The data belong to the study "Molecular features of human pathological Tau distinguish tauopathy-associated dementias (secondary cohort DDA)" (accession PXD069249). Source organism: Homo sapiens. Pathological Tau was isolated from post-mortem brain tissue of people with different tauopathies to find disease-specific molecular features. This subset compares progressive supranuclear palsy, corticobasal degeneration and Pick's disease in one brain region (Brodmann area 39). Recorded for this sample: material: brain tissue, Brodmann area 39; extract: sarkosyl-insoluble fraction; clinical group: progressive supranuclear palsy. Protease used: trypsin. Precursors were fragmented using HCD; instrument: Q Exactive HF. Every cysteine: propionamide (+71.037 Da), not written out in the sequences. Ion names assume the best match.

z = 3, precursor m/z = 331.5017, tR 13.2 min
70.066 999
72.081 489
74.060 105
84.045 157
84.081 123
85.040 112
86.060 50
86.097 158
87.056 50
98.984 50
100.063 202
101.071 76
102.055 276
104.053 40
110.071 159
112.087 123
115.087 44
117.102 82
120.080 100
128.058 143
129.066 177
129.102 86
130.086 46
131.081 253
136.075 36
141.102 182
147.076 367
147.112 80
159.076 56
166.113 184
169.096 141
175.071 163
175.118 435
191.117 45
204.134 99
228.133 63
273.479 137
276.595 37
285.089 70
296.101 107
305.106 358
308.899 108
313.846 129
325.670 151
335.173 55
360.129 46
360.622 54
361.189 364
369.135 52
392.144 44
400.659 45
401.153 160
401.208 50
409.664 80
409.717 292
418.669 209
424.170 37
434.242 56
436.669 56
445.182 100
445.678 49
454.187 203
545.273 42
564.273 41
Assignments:
mz,ion
175.118,y1 +R
166.113,y2++ +R
325.670,y5++ +FGD
361.189,y6++ +A
409.717,y7++ +P
273.479,y7+++
175.071,b2 +SS
147.076,a2
70.066,immonium P
112.087,immonium R-NH3
120.080,immonium F
Top candidate: SSPAFGDRR
Reliability: secure
Other contenders: nothing close
Formula: C41H65N15O14; Monoisotopic mass: 991.4835 Da; Mass error: -0.3 ppm; Bonds covered: 5 of 8; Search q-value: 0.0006; Protein: Delta-aminolevulinic acid dehydratase (ALAD, P13716); Location: 214-222; Protein's organism: Homo sapiens; Precursor neutral mass: 991.483 Da; Order not shown by the fragments: F5-D7